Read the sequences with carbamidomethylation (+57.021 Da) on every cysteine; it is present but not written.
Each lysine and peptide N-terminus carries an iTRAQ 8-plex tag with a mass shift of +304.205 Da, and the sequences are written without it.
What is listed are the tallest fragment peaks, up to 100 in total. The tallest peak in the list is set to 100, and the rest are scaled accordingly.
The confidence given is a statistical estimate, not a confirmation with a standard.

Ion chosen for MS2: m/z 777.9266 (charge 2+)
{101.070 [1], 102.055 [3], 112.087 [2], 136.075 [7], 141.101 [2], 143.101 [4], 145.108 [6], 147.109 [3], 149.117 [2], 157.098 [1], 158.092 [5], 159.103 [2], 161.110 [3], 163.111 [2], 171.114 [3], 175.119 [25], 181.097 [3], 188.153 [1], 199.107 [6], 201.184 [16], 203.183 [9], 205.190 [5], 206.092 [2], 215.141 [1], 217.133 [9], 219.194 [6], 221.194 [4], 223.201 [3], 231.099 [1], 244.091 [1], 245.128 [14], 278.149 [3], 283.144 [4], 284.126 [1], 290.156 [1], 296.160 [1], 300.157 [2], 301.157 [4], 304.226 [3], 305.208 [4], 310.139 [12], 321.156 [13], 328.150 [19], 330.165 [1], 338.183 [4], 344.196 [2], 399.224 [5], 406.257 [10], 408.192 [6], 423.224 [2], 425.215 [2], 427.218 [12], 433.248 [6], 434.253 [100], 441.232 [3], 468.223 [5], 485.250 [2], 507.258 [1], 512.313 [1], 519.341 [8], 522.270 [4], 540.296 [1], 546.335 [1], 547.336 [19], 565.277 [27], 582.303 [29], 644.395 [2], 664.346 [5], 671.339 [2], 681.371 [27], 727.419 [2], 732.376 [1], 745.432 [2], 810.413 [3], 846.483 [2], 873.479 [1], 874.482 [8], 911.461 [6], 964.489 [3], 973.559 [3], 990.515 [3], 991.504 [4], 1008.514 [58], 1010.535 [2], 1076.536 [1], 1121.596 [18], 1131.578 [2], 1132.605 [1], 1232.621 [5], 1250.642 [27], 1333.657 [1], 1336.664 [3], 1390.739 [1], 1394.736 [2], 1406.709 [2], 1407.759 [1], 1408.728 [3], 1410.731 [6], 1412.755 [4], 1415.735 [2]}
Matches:
1. EIPTEVPFYR (prob. 99%)
Formula: C66[13C]7H111N16[15N]O20
Mass error: -0.6 ppm
Matched intensity: 71%
Cleavages seen: 9 of 9
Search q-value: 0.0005
Protein: Transmembrane 9 superfamily member (PHATRDRAFT_13662, B7G2V6)
Taxon: Phaeodactylum tricornutum
Order not shown by the fragments: none
Fragment annotation:
mz,ion
175.119,y1
338.183,y2
485.250,y3
582.303,y4
681.371,y5
810.413,y6
911.461,y7
1008.514,y8
1121.596,y9
434.253,b1
547.336,b2
644.395,b3
745.432,b4
874.482,b5
973.559,b6
158.092,y1-NH3
321.156,y2-NH3
468.223,y3-NH3
565.277,y4-NH3
664.346,y5-NH3
406.257,a1
519.341,a2
846.483,a5
171.114,int(PT-CO)
181.097,int(PT-H2O)
199.107,int(PT)
217.133,int(PF-CO)
231.099,int(TE)
245.128,int(PF)
310.139,int(PTE-H2O)
328.150,int(PTE)
330.165,int(TEV)
344.196,int(VPF)
408.192,int(PFY)
427.218,int(PTEV)
441.232,int(IPTE)
507.258,int(VPFY)
671.339,int(PTEVPF)
102.055,imm E
112.087,imm R-NH3
136.075,imm Y

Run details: Sample organism: Phaeodactylum tricornutum. Trypsin digestion, iTRAQ 8-plex labelling, fractionation, IMAC phosphopeptide enrichment for phospho runs, LC-MS/MS on LTQ Orbitrap Velos or Velos Pro. Sample details: material: cells. Proteins were proteolysed with trypsin. The instrument in this experiment was LTQ Orbitrap Velos.